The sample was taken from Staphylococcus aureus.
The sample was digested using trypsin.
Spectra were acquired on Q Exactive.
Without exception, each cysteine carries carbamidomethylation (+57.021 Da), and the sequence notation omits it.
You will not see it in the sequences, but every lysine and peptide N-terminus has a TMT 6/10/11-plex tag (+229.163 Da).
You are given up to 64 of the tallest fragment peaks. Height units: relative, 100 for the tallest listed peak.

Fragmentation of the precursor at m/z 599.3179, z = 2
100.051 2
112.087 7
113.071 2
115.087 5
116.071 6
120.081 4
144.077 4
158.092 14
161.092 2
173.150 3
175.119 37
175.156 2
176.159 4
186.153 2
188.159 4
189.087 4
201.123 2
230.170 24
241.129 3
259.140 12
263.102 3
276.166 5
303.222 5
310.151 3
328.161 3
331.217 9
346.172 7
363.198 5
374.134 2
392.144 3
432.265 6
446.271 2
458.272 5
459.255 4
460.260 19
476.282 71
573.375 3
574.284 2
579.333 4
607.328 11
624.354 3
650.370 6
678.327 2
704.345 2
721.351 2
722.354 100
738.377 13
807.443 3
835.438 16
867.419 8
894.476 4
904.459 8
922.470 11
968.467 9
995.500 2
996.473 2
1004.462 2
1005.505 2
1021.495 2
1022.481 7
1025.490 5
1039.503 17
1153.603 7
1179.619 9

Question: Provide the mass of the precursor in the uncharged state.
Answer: The calculation (m/z − 1.00728) × 2 returns 1196.621 Da.

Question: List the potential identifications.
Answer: TEFDLSTR, probability 99%

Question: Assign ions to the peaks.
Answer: 112.09 (immonium R-NH3), 120.08 (immonium F), 158.09 (y(1)-NH3), 161.09 (internal ST-CO), 175.12 (y(1)), 189.09 (internal ST), 201.12 (internal LS), 230.17 (tag ion), 259.14 (y(2)-NH3), 263.10 (internal FD), 276.17 (y(2)), 303.22 (a(1)), 331.22 (b(1)), 346.17 (y(3)-NH3), 363.20 (y(3)), 374.13 (internal EFD-H2O), 392.14 (internal EFD), 432.27 (a(2)), 458.27 (y(4)-H2O), 459.26 (y(4)-NH3), 460.26 (b(2)), 476.28 (y(4)), 574.28 (y(5)-NH3), 579.33 (a(3)), 607.33 (b(3)), 704.35 (b(4)-H2O), 721.35 (y(6)-NH3), 722.35 (b(4)), 738.38 (y(6)), 807.44 (a(5)), 835.44 (b(5)), 867.42 (y(7)), 894.48 (a(6)), 904.46 (b(6)-H2O), 922.47 (b(6)), 1005.51 (b(7)-H2O)

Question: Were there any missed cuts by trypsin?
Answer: Zero.

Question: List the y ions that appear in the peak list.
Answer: y1, y2, y3, y4, y6 and y7.